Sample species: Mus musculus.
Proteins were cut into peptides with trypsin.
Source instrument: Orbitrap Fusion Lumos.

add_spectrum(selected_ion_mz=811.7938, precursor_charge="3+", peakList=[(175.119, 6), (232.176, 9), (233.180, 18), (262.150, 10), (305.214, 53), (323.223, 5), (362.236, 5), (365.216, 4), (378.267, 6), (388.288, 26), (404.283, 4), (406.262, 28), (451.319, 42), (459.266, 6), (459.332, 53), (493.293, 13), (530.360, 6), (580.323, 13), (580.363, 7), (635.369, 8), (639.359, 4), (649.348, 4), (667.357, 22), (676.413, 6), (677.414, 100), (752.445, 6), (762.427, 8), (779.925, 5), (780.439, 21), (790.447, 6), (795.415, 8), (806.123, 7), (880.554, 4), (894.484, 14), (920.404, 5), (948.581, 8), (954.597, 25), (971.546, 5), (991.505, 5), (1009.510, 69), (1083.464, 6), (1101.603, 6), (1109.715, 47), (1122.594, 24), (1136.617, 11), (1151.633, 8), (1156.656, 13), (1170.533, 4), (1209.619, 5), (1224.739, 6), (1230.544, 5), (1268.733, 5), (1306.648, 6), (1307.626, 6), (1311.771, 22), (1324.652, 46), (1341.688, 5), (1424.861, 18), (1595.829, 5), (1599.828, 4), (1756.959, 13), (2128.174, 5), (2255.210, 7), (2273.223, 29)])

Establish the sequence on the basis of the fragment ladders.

Given a precursor m/z of 811.7938 and a charge of 3+, the neutral mass equals 2432.360 Da.

y series, C-terminal residue first, counted from water plus a proton (19.018):
y1 451.319: +432.301 = K(+304.21)
y2 580.363: +129.044 = E
y3 677.414: +97.051 = P
y4 1109.715: +432.301 = K(+304.21)
y5 1224.739: +115.024 = D
y6 1311.771: +87.032 = S
y7 1424.861: +113.090 = L/I
Subtracting the last y ion from MH+: 1008.51 = an unread stretch

b ions in order from the N-terminus, measured from a proton (1.007):
b1 406.262: +405.255 = T with the terminal +304.21
b2 493.293: +87.031 = S
b3 580.323: +87.030 = S
b4 667.357: +87.034 = S
b5 780.439: +113.082 = L/I
b6 894.484: +114.045 = N
b7 1009.510: +115.026 = D
b8 1122.594: +113.084 = L/I
b9 1209.619: +87.025 = S
b10 1324.652: +115.033 = D
b11 1756.959: +432.307 = K(+304.21)
Spacing between the final b ion and MH+ minus water: 658.40 = an unread stretch

With a calculated mass of 2432.358 Da, [+304.2071]-TSSSLNDISDK[+304.2071]PEK[+304.2071] is the matched peptide. The mass differences alone cannot distinguish L from I.

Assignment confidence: 99%
Identified fragments: 451.319 (y1) | 580.363 (y2) | 677.414 (y3) | 1109.715 (y4) | 1224.739 (y5) | 1311.771 (y6) | 1424.861 (y7) | 406.262 (b1) | 493.293 (b2) | 580.323 (b3) | 667.357 (b4) | 780.439 (b5) | 894.484 (b6) | 1009.510 (b7) | 1122.594 (b8) | 1209.619 (b9) | 1324.652 (b10) | 1756.959 (b11) | 649.348 (b4-H2O) | 762.427 (b5-H2O) | 991.505 (b7-H2O) | 1306.648 (b10-H2O) | 1307.626 (b10-NH3) | 378.267 (a1) | 639.359 (a4) | 752.445 (a5) | 806.123 (precursor-NH3+++) | 530.360 (K[+304.2071]P internal) | 635.369 (SDK[+304.2071] internal) | 305.214 (tag ion)